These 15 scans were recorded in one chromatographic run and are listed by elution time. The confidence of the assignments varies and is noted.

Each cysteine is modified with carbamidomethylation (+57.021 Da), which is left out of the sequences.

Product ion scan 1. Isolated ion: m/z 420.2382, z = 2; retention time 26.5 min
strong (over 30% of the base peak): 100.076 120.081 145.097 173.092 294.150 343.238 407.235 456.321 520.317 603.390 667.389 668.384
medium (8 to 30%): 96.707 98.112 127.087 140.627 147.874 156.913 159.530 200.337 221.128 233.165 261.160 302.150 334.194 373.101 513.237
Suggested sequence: ATFLLM[Oxidation]K
Probability correct: 70%
What each peak is: {"y5": 667.389, "y5-CH4SO": 603.390, "a2": 145.097, "y4": 520.317, "y3": 407.235, "Imm-F": 120.081, "b2": 173.092, "y2": 294.150, "y4-CH4SO": 456.321, "y3-CH4SO": 343.238, "int FL-CO": 233.165, "b3-H2O": 302.150, "int FL": 261.160, "y5++": 334.194}

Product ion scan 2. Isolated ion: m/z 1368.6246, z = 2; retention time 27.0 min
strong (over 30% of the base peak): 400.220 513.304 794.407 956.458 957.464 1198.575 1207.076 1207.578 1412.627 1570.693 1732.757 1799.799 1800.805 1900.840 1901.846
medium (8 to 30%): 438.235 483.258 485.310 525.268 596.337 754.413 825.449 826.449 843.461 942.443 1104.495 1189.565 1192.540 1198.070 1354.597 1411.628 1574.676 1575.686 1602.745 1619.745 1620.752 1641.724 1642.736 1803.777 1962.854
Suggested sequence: not identified

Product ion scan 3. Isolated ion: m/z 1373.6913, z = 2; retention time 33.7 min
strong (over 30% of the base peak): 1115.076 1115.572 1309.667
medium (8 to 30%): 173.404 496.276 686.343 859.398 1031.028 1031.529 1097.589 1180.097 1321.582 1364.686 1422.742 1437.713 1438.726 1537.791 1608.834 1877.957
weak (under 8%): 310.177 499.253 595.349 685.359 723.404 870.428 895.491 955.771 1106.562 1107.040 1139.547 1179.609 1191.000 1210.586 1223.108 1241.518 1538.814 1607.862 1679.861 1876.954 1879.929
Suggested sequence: unknown
Part of the spectrum fits: TSLSQPAPSPTAANLPDTTTAGAVSVYK (2+, m/z 1373.20): y2 310.177, y4 496.276, y5 595.349, y7 723.404, y9 895.491, y11 1097.589, y13 1309.667, y14 1422.742, y19 1876.954

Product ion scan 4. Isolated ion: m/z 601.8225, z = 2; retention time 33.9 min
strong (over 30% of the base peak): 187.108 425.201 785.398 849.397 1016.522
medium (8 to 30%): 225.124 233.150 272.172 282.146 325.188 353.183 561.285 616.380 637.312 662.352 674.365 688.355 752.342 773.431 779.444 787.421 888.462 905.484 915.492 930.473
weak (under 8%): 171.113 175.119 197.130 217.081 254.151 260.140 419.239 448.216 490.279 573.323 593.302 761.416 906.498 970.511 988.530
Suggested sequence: none found

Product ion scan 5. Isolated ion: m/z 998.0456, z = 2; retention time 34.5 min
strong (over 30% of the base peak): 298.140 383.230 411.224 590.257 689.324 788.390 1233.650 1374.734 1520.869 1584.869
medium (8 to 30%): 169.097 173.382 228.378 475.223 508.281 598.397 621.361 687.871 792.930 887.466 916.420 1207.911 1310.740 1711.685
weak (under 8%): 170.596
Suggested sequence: none found

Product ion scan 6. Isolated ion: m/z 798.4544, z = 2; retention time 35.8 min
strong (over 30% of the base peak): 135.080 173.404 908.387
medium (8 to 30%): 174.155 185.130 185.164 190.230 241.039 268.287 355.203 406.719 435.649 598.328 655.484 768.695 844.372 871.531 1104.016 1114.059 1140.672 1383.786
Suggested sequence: no reliable match

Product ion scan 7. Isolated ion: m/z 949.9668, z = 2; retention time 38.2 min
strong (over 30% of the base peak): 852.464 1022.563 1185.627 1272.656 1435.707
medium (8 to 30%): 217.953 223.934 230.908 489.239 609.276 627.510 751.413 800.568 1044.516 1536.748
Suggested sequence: no confident match

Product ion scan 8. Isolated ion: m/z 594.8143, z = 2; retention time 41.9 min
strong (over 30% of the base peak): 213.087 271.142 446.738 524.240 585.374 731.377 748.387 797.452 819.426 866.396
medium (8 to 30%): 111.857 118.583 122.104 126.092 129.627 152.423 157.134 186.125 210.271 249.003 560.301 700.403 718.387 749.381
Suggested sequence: VGNVASTPSGATK
Probability correct: 85%
Calculated monoisotopic mass: 1187.6146 Da | From protein: Bacterial extracellular solute-binding protein (FEAC_15970, A0A0D8FTR0) | Location: 241-253 | Protein's organism: Ferrimicrobium acidiphilum
What each peak is: {"y9": 819.426, "b3": 271.142, "y8": 748.387, "y6": 560.301}

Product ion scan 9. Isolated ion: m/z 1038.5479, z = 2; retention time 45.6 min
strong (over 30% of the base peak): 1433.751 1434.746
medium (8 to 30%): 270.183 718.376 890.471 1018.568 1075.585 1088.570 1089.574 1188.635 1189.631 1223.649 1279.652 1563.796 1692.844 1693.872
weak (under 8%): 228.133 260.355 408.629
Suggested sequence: unknown

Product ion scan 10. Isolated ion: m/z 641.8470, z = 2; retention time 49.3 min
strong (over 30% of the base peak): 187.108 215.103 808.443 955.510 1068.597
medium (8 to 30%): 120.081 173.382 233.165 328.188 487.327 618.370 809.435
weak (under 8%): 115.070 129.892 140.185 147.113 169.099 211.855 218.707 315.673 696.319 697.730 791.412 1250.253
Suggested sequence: not identified

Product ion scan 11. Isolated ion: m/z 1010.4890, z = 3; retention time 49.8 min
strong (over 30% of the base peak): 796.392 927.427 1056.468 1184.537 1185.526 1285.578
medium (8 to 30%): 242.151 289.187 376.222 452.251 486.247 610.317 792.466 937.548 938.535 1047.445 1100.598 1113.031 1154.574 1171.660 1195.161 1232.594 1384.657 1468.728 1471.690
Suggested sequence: no reliable match

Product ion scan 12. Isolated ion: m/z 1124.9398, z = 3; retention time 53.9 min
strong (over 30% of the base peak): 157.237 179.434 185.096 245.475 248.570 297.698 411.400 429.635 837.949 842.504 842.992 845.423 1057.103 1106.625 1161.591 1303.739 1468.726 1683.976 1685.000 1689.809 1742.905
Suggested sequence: unknown

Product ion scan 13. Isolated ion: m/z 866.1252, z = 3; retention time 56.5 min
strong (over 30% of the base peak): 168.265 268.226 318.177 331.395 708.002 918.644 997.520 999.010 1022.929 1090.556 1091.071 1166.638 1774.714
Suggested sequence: FGLVSVLVEDEEIESQLNALVHR
Probability correct: 60%
What each peak is: {"y17++": 997.520, "y10": 1166.638, "y19++": 1090.556, "b3": 318.177}

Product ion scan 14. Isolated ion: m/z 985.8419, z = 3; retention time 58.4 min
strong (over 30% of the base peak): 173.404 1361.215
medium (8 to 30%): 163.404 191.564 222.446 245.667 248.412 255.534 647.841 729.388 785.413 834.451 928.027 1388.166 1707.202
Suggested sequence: none found

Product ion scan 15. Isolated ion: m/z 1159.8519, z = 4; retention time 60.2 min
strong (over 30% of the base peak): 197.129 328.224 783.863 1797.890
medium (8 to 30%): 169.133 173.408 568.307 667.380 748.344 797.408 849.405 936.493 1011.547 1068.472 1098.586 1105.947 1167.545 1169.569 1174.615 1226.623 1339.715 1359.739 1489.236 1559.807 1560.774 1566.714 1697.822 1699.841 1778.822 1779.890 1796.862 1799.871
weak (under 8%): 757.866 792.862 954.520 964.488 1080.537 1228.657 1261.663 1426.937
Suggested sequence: unknown

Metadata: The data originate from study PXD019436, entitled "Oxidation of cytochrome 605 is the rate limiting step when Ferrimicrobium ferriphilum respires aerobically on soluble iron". The sample is from Ferrimicrobium acidiphilum DSM 19497. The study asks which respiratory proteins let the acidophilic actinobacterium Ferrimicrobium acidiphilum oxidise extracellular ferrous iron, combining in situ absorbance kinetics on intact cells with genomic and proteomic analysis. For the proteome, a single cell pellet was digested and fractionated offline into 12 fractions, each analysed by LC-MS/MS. Cells lysed in 1% SDS with sonication, reduced with TCEP, alkylated with iodoacetamide, chloroform-methanol precipitated, trypsin digested, SepPak cleaned, basic reverse phase fractionated into 12 fractions; nano C18 LC on Orbitrap Fusion, DDA HCD. The sample: strain: DSM 19497; material: cells. The protease here was trypsin. Mass spectrometer: Orbitrap Fusion. Fragmentation method: HCD.